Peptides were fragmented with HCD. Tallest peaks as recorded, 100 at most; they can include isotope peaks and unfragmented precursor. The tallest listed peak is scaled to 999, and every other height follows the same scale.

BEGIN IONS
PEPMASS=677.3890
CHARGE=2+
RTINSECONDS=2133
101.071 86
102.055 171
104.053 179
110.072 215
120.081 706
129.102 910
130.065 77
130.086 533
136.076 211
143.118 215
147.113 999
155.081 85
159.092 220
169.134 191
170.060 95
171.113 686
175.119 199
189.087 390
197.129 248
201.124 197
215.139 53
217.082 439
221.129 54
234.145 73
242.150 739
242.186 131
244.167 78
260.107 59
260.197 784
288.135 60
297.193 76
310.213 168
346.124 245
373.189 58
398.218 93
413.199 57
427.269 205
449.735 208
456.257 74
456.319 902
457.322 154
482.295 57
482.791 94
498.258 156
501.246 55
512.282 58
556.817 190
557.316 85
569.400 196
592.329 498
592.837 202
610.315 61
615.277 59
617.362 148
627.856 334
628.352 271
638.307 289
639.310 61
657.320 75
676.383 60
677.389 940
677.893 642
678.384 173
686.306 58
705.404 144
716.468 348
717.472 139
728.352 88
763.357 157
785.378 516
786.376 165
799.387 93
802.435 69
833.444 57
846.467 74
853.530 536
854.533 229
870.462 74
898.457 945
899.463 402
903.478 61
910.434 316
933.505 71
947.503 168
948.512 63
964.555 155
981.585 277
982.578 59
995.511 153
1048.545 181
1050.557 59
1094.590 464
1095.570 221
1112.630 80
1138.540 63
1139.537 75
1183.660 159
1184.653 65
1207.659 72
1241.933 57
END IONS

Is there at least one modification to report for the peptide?
Negative.

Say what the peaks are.
y_1 +K = 147.113; y_2 +L = 260.197; y_4 +PV = 456.319; y_5 +L = 569.400; y_6 +F = 716.468; y_7 +H = 853.530; y_7^2 = 427.269; y_8 +Q = 981.585; y_9 +M = 1112.630; y_9^2 = 556.817; y_10 +A = 1183.660; y_10^2 = 592.329; y_11^2 +A = 627.856; b_2 +VA = 171.113; b_3 +A = 242.150; b_4 +M = 373.189; b_5 +Q = 501.246; b_6 +H = 638.307; b_7 +F = 785.378; b_8 +L = 898.457; b_8^2 = 449.735; b_9 +P = 995.511; b_9^2 = 498.258; b_10 +V = 1094.590; b_11 +L = 1207.659; y_1-H2O = 129.102; y_1-NH3 = 130.086; y_2-H2O = 242.186; y_8-NH3 = 964.555; y_8-NH3^2 = 482.791; a_2 = 143.118; a_6 = 610.315; a_8 = 870.462; precursor^2 = 677.389; internal-PV-CO = 169.134; internal-PV = 197.129; internal-MQ = 260.107; internal-LPV = 310.213; internal-HFL = 398.218; imm(Q) = 101.071; imm(M) = 104.053; imm(H) = 110.072; imm(F) = 120.081; y_4+i = 457.322; y_9^2+i = 557.316; b_6+i = 639.310; precursor^2+i = 677.893; y_6+i = 717.472; b_7+i = 786.376; y_7+i = 854.533; b_8+i = 899.463

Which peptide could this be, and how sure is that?
VAAMQHFLPVLK
Posterior probability: 99%
Further peaks fit a co-eluting peptide: SEEVFDEWVSK, 2+, precursor 677.81. Ions: b_2 = 217.082; y_2 = 234.145; b_3 = 346.124; y_6 = 763.357; y_7 = 910.434; y_9 = 1138.540